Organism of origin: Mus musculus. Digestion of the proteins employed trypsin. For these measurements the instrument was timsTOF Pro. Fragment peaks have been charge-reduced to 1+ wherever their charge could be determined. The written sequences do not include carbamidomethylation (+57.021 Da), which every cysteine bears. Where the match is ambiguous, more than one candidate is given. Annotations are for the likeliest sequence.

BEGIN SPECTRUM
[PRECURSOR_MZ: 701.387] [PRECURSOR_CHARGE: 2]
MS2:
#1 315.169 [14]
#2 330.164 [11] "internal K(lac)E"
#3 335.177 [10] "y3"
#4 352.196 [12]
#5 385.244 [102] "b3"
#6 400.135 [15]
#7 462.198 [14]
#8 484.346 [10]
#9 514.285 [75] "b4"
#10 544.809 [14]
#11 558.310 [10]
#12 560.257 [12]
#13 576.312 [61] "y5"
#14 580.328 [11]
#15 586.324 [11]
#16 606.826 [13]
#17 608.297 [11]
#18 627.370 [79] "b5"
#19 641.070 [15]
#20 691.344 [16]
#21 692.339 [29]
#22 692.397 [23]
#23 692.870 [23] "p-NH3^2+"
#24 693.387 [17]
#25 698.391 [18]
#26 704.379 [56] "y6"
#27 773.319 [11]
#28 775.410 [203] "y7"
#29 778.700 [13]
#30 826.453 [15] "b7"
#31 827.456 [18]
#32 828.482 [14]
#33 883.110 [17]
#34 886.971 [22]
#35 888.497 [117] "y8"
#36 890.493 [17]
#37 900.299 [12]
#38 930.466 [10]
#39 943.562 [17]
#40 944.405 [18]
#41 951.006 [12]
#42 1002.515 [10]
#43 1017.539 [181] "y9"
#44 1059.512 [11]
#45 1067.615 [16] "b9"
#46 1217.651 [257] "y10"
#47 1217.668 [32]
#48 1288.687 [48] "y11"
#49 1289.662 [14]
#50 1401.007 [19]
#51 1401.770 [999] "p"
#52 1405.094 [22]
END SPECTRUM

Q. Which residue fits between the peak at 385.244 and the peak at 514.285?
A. The step is 129.041; glutamate (E) has residue mass 129.043 and matches it.

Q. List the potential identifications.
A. LAK(lac)EIAQQLGMK
Posterior probability: 0.90

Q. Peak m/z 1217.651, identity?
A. The signal at m/z 1217.651 corresponds to y10, namely the last 10 residues (KEIAQQLGMK), charge 1+.

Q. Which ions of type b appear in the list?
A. b3, b4, b5, b7 and b9.